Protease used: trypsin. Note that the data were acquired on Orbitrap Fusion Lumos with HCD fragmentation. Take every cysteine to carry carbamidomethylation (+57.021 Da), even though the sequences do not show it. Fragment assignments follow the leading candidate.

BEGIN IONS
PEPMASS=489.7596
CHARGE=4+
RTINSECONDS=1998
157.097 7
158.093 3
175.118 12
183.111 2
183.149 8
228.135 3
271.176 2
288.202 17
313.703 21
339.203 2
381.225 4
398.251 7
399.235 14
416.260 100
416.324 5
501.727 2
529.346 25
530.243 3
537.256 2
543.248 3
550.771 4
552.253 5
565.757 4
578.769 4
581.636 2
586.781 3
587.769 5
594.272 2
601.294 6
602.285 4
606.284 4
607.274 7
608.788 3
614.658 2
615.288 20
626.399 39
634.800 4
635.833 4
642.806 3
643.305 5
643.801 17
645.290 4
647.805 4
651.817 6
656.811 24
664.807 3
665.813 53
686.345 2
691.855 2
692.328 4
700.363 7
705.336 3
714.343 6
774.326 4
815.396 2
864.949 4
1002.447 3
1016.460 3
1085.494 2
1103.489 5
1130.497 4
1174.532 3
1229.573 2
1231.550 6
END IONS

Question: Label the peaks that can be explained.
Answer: 175.12 y1 +R, 288.20 y2 +L, 416.26 y3 +Q, 529.35 y4 +I, 626.40 y5 +P, 313.70 y5(2+), 635.83 y10(2+), 700.36 y11(2+) +E, 864.95 y13(2+) +SK[GG], 157.10 b2 +VG, 228.14 b3 +A, 686.35 b6 +SK[GG]E, 815.40 b7 +E, 550.77 b9(2+) +RE, 1229.57 b10 +E, 615.29 b10(2+), 665.81 b11(2+) +T, 714.34 b12(2+) +P, 158.09 y1-NH3, 271.18 y2-NH3, 398.25 y3-H2O, 399.24 y3-NH3, 691.86 y11-NH3(2+), 606.28 b10-H2O(2+), 656.81 b11-H2O(2+), 705.34 b12-H2O(2+), 339.20 int(PIQ)

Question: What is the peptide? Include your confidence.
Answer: {"VGASK[GG]EEREETPIQLR": "99%"}